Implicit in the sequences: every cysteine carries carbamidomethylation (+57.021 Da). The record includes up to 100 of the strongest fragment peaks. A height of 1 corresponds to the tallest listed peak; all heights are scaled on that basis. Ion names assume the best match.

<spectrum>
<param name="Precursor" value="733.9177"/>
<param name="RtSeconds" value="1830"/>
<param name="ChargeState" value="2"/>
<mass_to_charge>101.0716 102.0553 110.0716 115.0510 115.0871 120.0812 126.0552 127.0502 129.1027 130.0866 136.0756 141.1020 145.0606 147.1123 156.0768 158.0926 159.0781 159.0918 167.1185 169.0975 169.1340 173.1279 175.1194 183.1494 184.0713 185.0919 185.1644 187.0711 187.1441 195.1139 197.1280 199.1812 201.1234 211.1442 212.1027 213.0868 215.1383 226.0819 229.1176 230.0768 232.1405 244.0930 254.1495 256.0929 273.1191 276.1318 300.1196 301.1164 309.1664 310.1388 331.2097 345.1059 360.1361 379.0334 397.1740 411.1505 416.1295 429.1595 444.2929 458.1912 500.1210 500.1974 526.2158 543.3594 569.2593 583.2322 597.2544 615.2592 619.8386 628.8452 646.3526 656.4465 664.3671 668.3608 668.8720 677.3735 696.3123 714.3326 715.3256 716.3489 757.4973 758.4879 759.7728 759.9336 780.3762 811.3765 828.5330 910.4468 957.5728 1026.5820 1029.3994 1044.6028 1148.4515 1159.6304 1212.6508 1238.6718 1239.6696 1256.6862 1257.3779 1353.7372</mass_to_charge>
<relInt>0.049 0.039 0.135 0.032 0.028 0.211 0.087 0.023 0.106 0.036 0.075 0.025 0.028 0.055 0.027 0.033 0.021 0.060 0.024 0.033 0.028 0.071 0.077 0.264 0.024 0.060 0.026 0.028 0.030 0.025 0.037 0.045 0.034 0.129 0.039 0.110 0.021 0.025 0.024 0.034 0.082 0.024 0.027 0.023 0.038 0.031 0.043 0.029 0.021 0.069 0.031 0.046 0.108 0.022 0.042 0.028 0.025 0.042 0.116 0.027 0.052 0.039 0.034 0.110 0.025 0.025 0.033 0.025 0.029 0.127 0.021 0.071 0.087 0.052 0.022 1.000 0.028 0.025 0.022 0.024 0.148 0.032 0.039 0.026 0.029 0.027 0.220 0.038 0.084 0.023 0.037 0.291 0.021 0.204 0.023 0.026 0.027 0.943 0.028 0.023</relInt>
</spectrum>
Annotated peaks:
- 175.1194: y1 +R
- 232.1405: y2 +G
- 331.2097: y3 +V
- 444.2929: y4 +L
- 543.3594: y5 +V
- 656.4465: y6 +L
- 757.4973: y7 +T
- 828.5330: y8 +A
- 957.5728: y9 +E
- 1044.6028: y10 +S
- 1159.6304: y11 +D
- 1256.6862: y12 +P
- 628.8452: y12++
- 1353.7372: y13 +P
- 677.3735: y13++
- 211.1442: b2 +IP
- 811.3765: b8
- 158.0926: y1-NH3
- 1238.6718: y12-H2O
- 1239.6696: y12-NH3
- 619.8386: y12-H2O++
- 668.3608: y13-H2O++
- 183.1494: a2
- 167.1185: int PP-CO
- 185.0919: int PD-CO
- 187.1441: int TL-CO
- 195.1139: int PP
- 197.1280: int TL-H2O
- 213.0868: int PD
- 215.1383: int TL
- 300.1196: int PDS
- 310.1388: int PPD
- 397.1740: int PPDS
- 429.1595: int PDSE
- 500.1974: int PDSEA
- 526.2158: int PPDSE
- 597.2544: int PPDSEA
- 102.0553: imm. E
Putative IDs:
1. IPPDSEATLVLVGR	confident, 99%
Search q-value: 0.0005
Precursor neutral mass: 1465.821 Da

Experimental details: The proteins had been digested by trypsin. Spectra were recorded on Q Exactive HF using HCD fragmentation.